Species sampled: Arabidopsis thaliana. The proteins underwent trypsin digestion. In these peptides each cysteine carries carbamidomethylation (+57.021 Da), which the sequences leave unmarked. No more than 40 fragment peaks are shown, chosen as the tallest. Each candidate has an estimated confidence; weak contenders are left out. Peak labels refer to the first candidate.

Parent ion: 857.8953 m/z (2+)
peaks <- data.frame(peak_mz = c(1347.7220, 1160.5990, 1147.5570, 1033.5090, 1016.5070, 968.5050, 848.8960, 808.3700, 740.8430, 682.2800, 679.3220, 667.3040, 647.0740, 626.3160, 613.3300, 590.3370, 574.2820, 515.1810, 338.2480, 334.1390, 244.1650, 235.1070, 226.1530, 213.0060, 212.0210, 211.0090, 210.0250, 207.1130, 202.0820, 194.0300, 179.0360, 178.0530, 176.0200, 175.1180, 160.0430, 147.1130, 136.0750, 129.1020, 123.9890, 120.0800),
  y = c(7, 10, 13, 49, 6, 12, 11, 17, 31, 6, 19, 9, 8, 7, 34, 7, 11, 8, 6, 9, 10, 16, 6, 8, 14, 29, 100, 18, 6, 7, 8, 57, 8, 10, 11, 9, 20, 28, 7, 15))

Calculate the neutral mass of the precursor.
1713.776 Da, where the mass equals 2 times (m/z − 1.00728).

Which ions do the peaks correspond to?
120.0800: Imm-F; 175.1180: y1+; 207.1130: a2+; 235.1070: b2+; 334.1390: int FGE; 574.2820: y10++; 667.3040: y12++; 679.3220: y6+; 682.2800: b6+; 740.8430: y13++; 808.3700: y7+; 848.8960: prec-H2O++; 1033.5090: y9+; 1147.5570: y10+

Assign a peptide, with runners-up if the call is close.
{"SFFGENPKESGCLSR": "very strong"}

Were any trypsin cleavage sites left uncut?
Yes; the enzyme missed 1, after K8.

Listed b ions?
b2 and b6.

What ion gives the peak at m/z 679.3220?
It is y6+ at m/z 679.3220: the last 6 residues (SGCLSR), charge 1+.